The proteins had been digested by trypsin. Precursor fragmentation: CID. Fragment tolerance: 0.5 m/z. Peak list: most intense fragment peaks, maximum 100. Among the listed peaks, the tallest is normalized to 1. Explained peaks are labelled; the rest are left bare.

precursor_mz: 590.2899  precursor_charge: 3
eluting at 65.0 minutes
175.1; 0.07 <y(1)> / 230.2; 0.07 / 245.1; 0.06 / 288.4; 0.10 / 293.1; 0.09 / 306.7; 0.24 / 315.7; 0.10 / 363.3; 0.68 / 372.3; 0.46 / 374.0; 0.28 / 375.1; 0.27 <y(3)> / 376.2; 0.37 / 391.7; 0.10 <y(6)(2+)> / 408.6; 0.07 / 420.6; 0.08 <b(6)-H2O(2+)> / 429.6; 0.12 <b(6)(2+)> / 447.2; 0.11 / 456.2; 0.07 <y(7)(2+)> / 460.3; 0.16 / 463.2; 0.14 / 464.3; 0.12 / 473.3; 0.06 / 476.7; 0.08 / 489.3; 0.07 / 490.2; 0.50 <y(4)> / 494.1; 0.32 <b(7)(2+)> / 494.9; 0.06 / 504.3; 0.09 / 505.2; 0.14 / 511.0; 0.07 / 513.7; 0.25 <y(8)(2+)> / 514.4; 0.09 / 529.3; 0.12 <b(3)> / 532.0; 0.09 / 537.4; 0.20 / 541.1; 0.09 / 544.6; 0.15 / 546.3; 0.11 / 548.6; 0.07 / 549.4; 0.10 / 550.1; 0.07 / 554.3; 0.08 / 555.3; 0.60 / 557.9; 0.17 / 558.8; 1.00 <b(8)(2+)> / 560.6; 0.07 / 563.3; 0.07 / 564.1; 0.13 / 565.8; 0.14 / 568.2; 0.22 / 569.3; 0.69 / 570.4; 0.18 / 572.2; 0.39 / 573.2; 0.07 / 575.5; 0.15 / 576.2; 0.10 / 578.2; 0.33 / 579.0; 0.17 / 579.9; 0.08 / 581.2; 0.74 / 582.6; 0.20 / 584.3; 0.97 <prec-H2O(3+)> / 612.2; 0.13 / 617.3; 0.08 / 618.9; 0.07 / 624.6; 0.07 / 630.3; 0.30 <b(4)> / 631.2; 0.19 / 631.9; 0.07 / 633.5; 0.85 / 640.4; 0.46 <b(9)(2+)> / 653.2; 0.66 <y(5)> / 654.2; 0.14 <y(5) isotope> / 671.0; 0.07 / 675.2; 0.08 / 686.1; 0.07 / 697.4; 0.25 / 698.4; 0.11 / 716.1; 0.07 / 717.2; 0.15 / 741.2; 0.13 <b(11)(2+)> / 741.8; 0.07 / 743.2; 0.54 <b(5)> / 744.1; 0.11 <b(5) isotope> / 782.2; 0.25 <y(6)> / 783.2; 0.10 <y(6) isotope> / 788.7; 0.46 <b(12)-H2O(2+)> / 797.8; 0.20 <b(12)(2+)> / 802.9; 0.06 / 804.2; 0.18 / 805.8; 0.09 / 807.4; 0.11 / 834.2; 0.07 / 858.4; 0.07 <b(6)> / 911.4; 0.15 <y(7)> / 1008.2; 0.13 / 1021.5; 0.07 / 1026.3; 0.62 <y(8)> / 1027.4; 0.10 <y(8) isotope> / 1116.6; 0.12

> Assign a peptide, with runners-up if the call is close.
{"[TMT6plex]-GNQTIDEEYDSIR": 0.99}

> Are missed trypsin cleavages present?
None were missed.

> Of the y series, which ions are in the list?
y1, y3, y4, y5, y6, y7 and y8.